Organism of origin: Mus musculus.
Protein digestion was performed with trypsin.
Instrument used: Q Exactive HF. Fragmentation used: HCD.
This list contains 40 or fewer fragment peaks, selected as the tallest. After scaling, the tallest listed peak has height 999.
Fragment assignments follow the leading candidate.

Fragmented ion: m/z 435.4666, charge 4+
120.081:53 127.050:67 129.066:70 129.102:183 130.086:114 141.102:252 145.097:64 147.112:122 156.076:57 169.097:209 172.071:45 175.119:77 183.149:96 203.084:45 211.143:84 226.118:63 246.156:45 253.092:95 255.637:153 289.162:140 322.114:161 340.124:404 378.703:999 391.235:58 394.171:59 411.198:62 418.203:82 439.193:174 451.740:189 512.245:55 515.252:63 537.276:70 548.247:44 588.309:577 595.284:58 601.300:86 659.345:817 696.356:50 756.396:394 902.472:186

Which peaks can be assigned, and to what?
y1 = 147.112 | y3 = 391.235 | y7 = 902.472 | y7++ = 451.740 | y9++ = 537.276 | y11++ = 601.300 | b3 = 340.124 | b4 = 439.193 | b6 = 595.284 | y1-H2O = 129.102 | y1-NH3 = 130.086 | y5-NH3 = 659.345 | b3-H2O = 322.114 | a4 = 411.198 | PERE internal = 512.245 | immonium F = 120.081

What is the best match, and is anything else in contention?
SDHVVGAGNPEREPFK (confidence 99%)

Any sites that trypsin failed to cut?
Yes: after R12 (1 in all).

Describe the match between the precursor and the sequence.
The m/z calculates to 435.4681, so the error is -3.5 ppm.

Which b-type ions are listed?
b3, b4 and b6.